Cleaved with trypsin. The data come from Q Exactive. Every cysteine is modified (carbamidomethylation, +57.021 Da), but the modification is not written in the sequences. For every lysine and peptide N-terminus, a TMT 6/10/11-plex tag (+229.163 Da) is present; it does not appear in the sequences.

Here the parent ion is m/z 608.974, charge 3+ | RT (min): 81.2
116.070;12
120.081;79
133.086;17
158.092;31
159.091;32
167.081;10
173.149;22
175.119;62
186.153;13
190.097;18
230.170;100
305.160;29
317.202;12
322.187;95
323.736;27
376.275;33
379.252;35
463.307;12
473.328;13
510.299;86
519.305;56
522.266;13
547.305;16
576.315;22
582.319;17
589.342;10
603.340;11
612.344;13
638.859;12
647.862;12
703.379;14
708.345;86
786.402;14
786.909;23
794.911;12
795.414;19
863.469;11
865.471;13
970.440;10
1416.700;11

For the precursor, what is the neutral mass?
Neutral mass: 1823.900 Da; formula: (m/z − 1.00728) × 3.

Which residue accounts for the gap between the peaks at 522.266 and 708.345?
Here the gap is 186.079, a match for tryptophan (W) with its residue mass of 186.079.

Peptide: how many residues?
10 residues long.

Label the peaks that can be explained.
175.119 = y1 | 322.187 = y2 | 522.266 = y4 | 708.345 = y5 | 970.440 = y7 | 317.202 = b1 | 158.092 = y1-NH3 | 305.160 = y2-NH3 | 379.252 = b3-H3PO4++ | 510.299 = b5-H3PO4++ | 603.340 = b6-H3PO4++ | 638.859 = b7-H3PO4++ | 703.379 = b8-H3PO4++ | 576.315 = precursor-H3PO4+++ | 120.081 = immonium F | 159.091 = immonium W | 230.170 = tag ion

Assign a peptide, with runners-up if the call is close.
SKT[Phospho]FDWAEFR, fairly confident; or S[Phospho]KTFDWAEFR, doubtful
The doubt is over which residue is modified.

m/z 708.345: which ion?
m/z 708.345 is labelled y5, which refers to the last 5 residues (WAEFR), charge 1+.

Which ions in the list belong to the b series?
b1.

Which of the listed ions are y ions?
y1, y2, y4, y5 and y7.